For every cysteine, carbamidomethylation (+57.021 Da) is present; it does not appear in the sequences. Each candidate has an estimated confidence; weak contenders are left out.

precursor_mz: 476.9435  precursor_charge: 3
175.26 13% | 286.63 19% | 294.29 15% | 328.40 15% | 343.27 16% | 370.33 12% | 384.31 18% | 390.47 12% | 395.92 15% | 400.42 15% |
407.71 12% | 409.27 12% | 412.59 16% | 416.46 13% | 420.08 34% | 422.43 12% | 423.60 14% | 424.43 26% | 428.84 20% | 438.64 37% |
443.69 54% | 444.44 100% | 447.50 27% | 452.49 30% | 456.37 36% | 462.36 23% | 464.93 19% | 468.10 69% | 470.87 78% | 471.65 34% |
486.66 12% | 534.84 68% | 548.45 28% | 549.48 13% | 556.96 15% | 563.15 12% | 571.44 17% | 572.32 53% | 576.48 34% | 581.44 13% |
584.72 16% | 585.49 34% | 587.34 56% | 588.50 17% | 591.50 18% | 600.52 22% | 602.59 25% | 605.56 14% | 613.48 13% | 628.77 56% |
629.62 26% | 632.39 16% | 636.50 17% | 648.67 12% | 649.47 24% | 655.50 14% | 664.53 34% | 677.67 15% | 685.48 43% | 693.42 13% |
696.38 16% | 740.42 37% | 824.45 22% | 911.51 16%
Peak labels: y6 2+ or b4-H2O 343.27 | y13 3+ 443.69 | b10 2+ 470.87 | y9 2+ 486.66 | y10 2+ 534.84 | y11 2+ 585.49 | y12 2+ 628.77 | y13 2+ 664.53 | y6 685.48
Possible identities:
  TASTPSAKPVVSRK - almost certain, 99%
Modifications: none
Elemental formula: C61H109N19O20
Intensity explained: 24%
From protein: Contactin-associated protein 1 (CNTNAP1, A0ABM5GR83)
Protein positions: 1310-1323
Organism: Pogona vitticeps
Order not fixed by the main ion series: S6-K8, P9-V10, V11-K14

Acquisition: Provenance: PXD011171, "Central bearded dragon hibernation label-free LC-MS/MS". The specimen is from Pogona vitticeps. Protein cleavage by trypsin. The instrument was Orbitrap Fusion Lumos. Fragment m/z values are accurate only to about 0.5.